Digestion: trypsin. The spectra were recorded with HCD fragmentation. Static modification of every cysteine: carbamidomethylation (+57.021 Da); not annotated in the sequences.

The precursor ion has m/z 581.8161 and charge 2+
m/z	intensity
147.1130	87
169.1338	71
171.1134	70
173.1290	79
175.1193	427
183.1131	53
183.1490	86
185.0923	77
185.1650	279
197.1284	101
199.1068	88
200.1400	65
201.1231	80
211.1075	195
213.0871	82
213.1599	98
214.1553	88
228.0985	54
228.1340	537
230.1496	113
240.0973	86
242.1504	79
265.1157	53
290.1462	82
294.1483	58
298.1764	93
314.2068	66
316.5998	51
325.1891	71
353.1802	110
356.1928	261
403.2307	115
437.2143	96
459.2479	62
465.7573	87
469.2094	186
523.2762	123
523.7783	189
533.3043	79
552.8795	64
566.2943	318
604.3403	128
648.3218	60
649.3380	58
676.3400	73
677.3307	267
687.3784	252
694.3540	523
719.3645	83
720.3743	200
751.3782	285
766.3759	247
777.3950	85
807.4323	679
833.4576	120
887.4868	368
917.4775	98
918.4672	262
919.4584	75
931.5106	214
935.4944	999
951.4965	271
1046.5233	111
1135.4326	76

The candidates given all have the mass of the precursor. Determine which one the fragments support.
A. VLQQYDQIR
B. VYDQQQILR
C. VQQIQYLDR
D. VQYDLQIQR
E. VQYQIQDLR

Candidate C.

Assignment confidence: confident
Matched peaks:
y1	175.1193
y2	290.1462
y3	403.2307
y4	566.2943
y5	694.3540
y6	807.4323
y7	935.4944
b2	228.1340
b3	356.1928
y5-18	676.3400
y5-17	677.3307
y7-18	917.4775
y7-17	918.4672
y7-18^2	459.2479
y8-17	1046.5233
y8-18^2	523.2762
b2-17	211.1075
a2	200.1400
internal-QI-28	214.1553
internal-QI	242.1504